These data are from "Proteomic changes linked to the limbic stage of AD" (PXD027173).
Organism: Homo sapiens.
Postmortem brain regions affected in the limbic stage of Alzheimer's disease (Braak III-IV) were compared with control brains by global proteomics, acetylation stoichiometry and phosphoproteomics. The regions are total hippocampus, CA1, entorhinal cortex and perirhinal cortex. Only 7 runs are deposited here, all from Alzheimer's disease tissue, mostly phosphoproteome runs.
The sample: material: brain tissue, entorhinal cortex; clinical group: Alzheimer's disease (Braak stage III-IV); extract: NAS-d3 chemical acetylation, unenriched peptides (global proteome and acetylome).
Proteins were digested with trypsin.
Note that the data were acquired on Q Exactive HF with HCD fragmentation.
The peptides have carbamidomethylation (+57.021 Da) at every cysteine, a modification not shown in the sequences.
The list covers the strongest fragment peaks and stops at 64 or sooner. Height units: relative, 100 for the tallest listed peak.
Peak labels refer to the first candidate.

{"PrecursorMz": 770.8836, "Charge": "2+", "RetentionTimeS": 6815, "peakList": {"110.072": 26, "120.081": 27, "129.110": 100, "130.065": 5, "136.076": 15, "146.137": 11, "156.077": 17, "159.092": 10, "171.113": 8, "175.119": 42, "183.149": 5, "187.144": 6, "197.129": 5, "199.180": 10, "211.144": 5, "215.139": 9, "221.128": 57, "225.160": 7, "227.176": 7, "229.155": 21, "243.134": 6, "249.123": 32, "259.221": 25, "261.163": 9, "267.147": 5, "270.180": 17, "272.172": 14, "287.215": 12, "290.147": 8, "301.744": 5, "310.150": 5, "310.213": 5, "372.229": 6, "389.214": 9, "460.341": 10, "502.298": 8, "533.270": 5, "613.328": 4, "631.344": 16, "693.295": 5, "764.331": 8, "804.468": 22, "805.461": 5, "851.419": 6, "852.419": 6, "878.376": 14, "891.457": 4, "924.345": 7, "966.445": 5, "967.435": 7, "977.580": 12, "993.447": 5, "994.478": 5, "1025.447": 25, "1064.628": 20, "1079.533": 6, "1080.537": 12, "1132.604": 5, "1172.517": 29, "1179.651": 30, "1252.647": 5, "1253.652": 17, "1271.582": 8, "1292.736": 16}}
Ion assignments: 120.081 -> Imm-F; 171.113 -> b2; 175.119 -> y1; 270.180 -> b3; 533.270 -> y5; 693.295 -> y6; 764.331 -> y7; 878.376 -> y8; 1025.447 -> y9; 1172.517 -> y10; 1271.582 -> y11
Ranked matches: {"LGVVFFNACEAASR": "confident, 99%"}
Modifications: only the fixed ones; Molecular formula: C68H105N19O20S; Error: +1.5 ppm; Share of listed intensity explained: 21%; Cleavages seen: 9 of 13; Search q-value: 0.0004; Protein match: Microtubule-associated protein 1S (MAP1S, Q66K74); Position in protein: 334-347; Organism: Homo sapiens; Peptide ends: one end was not made by the enzyme; Residues whose order the peaks leave open: L1-G2, E10-S13